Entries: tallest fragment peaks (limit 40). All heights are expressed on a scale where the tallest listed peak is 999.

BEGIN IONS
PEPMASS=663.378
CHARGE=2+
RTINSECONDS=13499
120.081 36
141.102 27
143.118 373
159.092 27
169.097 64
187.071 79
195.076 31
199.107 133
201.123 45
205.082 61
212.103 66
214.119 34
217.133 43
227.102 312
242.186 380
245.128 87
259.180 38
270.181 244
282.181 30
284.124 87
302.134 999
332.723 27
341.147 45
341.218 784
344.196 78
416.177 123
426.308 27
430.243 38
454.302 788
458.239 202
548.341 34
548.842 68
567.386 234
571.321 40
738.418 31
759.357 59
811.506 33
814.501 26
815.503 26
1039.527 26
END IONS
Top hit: (cam)-IVALLPFVNPEG [0.75] or another sequence or form [0.25]
Precursor neutral mass: 1324.741 Da
Interpreted peaks: [(120.081, "immonium F"), (143.118, "a1"), (187.071, "y2-H2O"), (199.107, "PE-CO internal"), (205.082, "y2"), (212.103, "NP internal"), (214.119, "VN internal"), (217.133, "PF-CO internal"), (227.102, "PE internal"), (242.186, "a2"), (245.128, "PF internal"), (270.181, "b2"), (284.124, "y3-H2O"), (302.134, "y3"), (341.147, "NPE internal"), (341.218, "b3"), (344.196, "PFV internal"), (416.177, "y4"), (426.308, "a4"), (454.302, "b4"), (458.239, "PFVN internal"), (567.386, "b5"), (811.506, "b7")]

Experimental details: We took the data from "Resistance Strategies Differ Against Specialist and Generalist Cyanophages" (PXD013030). Sample details: organism: Synechococcus; treatment: cyanophage infection. Proteolysis was carried out with trypsin. Instrument = Q Exactive; fragmentation = HCD.